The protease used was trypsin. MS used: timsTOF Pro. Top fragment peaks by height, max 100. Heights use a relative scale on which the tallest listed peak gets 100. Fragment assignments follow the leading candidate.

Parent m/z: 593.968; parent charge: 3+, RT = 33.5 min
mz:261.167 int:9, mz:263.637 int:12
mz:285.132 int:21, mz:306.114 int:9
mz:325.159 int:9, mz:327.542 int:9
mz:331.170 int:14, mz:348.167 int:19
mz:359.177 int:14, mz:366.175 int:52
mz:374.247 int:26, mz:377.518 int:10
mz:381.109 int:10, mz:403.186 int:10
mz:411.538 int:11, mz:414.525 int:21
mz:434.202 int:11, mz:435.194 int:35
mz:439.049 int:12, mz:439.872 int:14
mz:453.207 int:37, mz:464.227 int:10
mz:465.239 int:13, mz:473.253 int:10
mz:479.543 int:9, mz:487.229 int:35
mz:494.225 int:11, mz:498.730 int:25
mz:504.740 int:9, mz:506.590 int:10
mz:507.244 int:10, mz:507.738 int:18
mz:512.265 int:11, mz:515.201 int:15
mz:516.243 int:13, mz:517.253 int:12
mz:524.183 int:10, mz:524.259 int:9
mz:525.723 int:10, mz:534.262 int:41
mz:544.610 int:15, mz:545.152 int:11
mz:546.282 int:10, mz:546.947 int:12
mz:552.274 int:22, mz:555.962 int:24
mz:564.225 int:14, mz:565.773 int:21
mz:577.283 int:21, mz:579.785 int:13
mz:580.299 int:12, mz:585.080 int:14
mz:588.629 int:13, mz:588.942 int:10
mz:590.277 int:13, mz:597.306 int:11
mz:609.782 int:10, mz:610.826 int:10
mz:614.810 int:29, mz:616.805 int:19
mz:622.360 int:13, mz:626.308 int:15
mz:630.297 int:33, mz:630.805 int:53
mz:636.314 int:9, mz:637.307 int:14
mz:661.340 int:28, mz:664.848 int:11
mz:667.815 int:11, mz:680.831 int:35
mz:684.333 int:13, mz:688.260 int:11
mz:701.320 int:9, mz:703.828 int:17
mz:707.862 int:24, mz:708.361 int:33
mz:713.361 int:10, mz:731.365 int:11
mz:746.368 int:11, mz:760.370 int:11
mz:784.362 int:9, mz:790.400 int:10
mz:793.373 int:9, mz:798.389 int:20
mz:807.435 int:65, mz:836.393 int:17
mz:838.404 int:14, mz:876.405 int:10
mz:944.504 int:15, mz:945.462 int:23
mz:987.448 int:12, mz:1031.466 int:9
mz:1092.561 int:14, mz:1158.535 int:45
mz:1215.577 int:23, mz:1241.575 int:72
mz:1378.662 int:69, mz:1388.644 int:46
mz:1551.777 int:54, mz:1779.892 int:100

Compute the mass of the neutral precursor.
The value is 1778.882 Da, the product of (m/z − 1.00728) and 3.

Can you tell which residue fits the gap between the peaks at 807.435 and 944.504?
Gap of 137.069 observed, consistent with residue mass 137.059 for histidine (H).

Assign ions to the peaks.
{"1779.892": "parent", "1241.575": "b11-H2O", "807.435": "y7", "1551.777": "y13", "366.175": "b3", "1388.644": "b12-H2O", "1158.535": "b10", "534.262": "b5-H2O", "453.207": "b4", "487.229": "b8 2+", "435.194": "b4-H2O", "630.297": "b11 2+", "708.361": "y12 2+ isotope", "614.810": "y10 2+", "707.862": "y12 2+", "552.274": "b5", "348.167": "b3-H2O", "703.828": "b12 2+", "836.393": "b7", "944.504": "y8", "622.360": "y5", "434.202": "int. GQTF", "760.370": "b13 2+", "790.400": "y7-NH3", "546.282": "y9 2+", "464.227": "y8-NH3 2+"}

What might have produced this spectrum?
DLHSVHFHGQTFINK
Posterior probability: 0.99